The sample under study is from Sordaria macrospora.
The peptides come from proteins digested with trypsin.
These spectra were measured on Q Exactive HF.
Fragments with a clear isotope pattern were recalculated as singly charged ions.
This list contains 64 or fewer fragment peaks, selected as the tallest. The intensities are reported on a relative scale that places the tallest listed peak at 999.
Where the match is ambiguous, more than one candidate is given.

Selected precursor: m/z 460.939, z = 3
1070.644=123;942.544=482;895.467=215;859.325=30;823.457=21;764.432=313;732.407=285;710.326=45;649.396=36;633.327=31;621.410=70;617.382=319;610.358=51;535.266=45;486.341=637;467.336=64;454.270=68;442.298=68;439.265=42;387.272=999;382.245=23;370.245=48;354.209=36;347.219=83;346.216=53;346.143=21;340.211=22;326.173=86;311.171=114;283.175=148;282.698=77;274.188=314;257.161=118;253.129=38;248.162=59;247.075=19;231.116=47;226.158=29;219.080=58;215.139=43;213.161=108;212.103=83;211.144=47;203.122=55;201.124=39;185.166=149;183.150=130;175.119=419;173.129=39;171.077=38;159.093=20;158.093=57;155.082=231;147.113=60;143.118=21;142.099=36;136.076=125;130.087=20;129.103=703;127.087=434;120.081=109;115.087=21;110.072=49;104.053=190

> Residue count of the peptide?
Peptide length = 13 residues.

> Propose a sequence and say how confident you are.
GPGVKPIDMVIVR
Assignment confidence: firm
Could also be: none

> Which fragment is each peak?
104.053 (imm. M); 127.087 (a2); 155.082 (b2); 158.093 (y1-NH3); 175.119 (y1); 183.150 (int PI-CO); 185.166 (int VI-CO); 203.122 (int MV-CO); 211.144 (int PI); 212.103 (b3); 213.161 (int VI); 219.080 (int DM-CO); 231.116 (int MV); 247.075 (int DM); 257.161 (y2-NH3); 274.188 (y2); 283.175 (a4); 311.171 (b4); 326.173 (int PID); 346.143 (int DMV); 370.245 (y3-NH3); 382.245 (int PGVK); 387.272 (y3); 439.265 (b5); 486.341 (y4); 617.382 (y5); 732.407 (y6); 764.432 (b8); 895.467 (b9); 942.544 (y8); 1070.644 (y9)

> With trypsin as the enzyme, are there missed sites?
It has none.